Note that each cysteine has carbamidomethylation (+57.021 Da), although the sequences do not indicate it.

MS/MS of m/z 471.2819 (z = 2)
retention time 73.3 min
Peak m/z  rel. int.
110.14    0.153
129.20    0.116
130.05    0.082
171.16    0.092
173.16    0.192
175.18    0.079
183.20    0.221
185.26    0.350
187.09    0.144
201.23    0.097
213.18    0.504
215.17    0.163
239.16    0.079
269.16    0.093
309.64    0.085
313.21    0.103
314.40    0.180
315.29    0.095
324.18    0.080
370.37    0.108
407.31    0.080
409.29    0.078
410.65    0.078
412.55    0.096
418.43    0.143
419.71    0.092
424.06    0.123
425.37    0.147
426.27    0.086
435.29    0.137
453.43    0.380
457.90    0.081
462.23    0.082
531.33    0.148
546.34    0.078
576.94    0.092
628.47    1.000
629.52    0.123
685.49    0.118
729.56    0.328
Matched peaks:
y1 +R	175.18
y3 +GW	418.43
y4 +L	531.33
y5 +P	628.47
y6 +T	729.56
b2 +VL	213.18
b3 +T	314.40
a2	185.26
prec-H2O++	462.23
y5 M+1	629.52
Peptide: VLTPLGWR
ID confidence: high, 99%
Modifications: none
Formula: C45H72N12O10
Theoretical neutral mass: 940.5494 Da
Precursor mass error: -0.2 ppm
Cleavages seen: 5 of 7
Source protein: SNF2/Rad54 helicase-related protein (DR_1258, Q9RUX2)
Location: 701-708
Species: Deinococcus radiodurans
Observed mass: 940.549 Da

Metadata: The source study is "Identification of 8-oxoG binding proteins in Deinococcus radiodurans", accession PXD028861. The origin of the sample is Deinococcus radiodurans R1 = ATCC 13939 = DSM 20539. The study searches for proteins in Deinococcus radiodurans that preferentially bind RNA carrying the oxidative lesion 8-oxoG. Whole-cell lysates were pulled down with biotinylated RNA oligonucleotides carrying 8-oxoG or unmodified guanine, and the bound proteins were identified by LC-MS/MS and compared between the two baits. Sample conditions: strain: R1 (ATCC 13939); material: whole-cell lysate; genotype: wild type; treatment: 8-oxoG-modified RNA bait; medium: TGY; time: harvested at OD600 0.8; extract: RNA affinity pull-down eluate. Enzyme: trypsin. MS2 fragmentation method: HCD. Fragment masses are of low resolution, good to about 0.5 m/z.